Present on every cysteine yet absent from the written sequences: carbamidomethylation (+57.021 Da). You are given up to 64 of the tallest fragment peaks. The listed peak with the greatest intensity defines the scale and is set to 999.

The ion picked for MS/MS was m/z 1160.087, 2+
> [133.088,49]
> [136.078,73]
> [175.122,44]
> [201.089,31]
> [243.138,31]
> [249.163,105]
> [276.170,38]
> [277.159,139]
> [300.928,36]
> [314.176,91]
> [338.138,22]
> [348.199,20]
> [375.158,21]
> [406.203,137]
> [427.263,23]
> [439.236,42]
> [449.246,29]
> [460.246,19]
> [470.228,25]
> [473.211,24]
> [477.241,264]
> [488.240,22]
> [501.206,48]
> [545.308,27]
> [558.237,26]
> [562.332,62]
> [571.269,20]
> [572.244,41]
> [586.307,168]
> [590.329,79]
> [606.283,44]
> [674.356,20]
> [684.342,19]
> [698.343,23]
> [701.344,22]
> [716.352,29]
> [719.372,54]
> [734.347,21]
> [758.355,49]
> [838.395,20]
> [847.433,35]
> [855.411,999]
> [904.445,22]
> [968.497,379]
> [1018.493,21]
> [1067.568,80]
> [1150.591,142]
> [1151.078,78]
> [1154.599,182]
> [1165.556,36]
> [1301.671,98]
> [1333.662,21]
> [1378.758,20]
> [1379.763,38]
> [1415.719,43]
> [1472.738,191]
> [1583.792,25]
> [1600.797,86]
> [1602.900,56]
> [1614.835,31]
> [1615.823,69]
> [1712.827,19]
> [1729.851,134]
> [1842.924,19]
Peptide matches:
- YLEAIEQGNFSVLPGDFYTR (prob. 99%)
PTMs: none; Elemental formula: C107H155N25O33; Monoisotopic mass: 2318.1219 Da; Intensity explained: 79%; Bonds covered: 17 of 19; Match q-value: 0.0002; Observed mass: 2318.159 Da; Order taken from the database: Y1-L2, G15-D16
Fragment matches:
> [133.088,49] = unassigned
> [136.078,73] = imm. Y
> [175.122,44] = y1
> [201.089,31] = internal EA
> [243.138,31] = internal LE
> [249.163,105] = a2
> [276.170,38] = y2
> [277.159,139] = b2
> [300.928,36] = unassigned
> [314.176,91] = internal LEA
> [338.138,22] = unassigned
> [348.199,20] = unassigned
> [375.158,21] = unassigned
> [406.203,137] = b3
> [427.263,23] = internal LEAI
> [439.236,42] = y3
> [449.246,29] = a4
> [460.246,19] = unassigned
> [470.228,25] = unassigned
> [473.211,24] = unassigned
> [477.241,264] = b4
> [488.240,22] = unassigned
> [501.206,48] = unassigned
> [545.308,27] = unassigned
> [558.237,26] = unassigned
> [562.332,62] = a5
> [571.269,20] = unassigned
> [572.244,41] = unassigned
> [586.307,168] = y4
> [590.329,79] = b5
> [606.283,44] = unassigned
> [674.356,20] = unassigned
> [684.342,19] = unassigned
> [698.343,23] = unassigned
> [701.344,22] = unassigned
> [716.352,29] = unassigned
> [719.372,54] = b6
> [734.347,21] = unassigned
> [758.355,49] = y6
> [838.395,20] = unassigned
> [847.433,35] = b7
> [855.411,999] = y7
> [904.445,22] = unassigned
> [968.497,379] = y8
> [1018.493,21] = b9
> [1067.568,80] = y9
> [1150.591,142] = unassigned
> [1151.078,78] = precursor-H2O++
> [1154.599,182] = y10
> [1165.556,36] = unassigned
> [1301.671,98] = y11
> [1333.662,21] = b12-H2O
> [1378.758,20] = unassigned
> [1379.763,38] = unassigned
> [1415.719,43] = y12
> [1472.738,191] = y13
> [1583.792,25] = unassigned
> [1600.797,86] = y14
> [1602.900,56] = unassigned
> [1614.835,31] = unassigned
> [1615.823,69] = unassigned
> [1712.827,19] = y15-NH3
> [1729.851,134] = y15
> [1842.924,19] = y16

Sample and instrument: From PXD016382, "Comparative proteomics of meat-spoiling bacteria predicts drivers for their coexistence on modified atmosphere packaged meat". Experimental condition: material: bacterial cells; medium: meat simulation medium; time: exponential growth phase. Proteins were proteolysed with trypsin. Instrument used: Q Exactive HF-X. Fragmentation used: HCD.